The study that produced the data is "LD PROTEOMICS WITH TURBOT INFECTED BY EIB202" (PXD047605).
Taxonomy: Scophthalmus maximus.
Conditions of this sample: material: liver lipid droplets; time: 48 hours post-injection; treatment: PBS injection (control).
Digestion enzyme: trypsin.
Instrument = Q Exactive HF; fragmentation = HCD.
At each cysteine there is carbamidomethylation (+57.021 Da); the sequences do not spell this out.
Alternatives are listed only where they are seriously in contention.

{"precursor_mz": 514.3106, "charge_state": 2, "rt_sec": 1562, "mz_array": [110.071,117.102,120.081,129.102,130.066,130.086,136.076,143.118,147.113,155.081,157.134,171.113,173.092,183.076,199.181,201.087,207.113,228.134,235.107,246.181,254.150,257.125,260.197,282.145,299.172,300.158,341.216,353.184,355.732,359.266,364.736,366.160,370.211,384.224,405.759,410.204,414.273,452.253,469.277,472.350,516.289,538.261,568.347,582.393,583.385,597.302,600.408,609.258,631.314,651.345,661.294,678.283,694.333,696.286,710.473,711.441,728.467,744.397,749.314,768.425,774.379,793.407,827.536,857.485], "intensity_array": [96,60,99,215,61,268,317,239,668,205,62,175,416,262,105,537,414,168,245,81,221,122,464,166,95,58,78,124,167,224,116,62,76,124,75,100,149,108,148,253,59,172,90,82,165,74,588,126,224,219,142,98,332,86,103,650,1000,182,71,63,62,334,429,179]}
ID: EAVQQLVIK
ID confidence: firm, 99%
Competing matches: -
Modifications: none | Chemical formula: C46H82N12O14 | Theoretical neutral mass: 1026.6073 Da | Precursor error: -0.7 ppm | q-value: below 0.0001 | Protein: Protein NDRG1-like (SMAX5B_015639, A0A2U9CYR0) | Protein positions: 23-31 | Observed mass: 1026.607 Da | Stretches of unproven order: E1-A2
Peak assignments: 129.102 y1-H2O, 130.086 y1-NH3, 143.118 internal AV-CO, 147.113 y1, 171.113 internal AV, 173.092 a2, 183.076 b2-H2O, 201.087 b2, 228.134 internal VQ, 257.125 internal QQ, 260.197 y2, 282.145 b3-H2O, 299.172 internal AVQ, 300.158 b3, 341.216 internal QLV, 359.266 y3, 364.736 y6^2+, 370.211 internal QQL, 405.759 y7-NH3^2+, 410.204 b4-H2O, 414.273 y7^2+, 469.277 internal VQQL, 472.350 y4, 538.261 b5-H2O, 583.385 y5-NH3, 600.408 y5, 651.345 b6-H2O, 711.441 y6-NH3, 728.467 y6, 768.425 b7, 827.536 y7